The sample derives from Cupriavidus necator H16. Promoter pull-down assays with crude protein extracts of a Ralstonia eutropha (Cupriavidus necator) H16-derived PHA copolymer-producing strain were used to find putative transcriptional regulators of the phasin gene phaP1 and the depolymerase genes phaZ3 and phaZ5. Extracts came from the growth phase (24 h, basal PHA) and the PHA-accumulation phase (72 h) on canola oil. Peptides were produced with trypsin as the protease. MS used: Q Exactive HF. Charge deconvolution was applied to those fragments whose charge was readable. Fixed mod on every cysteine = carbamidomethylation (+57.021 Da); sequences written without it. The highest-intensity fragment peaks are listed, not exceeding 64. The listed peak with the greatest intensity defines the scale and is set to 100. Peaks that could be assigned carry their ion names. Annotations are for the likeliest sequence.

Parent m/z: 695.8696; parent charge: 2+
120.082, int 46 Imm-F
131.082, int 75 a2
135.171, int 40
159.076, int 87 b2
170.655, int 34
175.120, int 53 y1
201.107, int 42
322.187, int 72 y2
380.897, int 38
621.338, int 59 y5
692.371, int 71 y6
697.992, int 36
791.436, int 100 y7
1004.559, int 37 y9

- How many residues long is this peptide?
  Residues: 13.

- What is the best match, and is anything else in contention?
  SALDNVVAGLEFR, 99%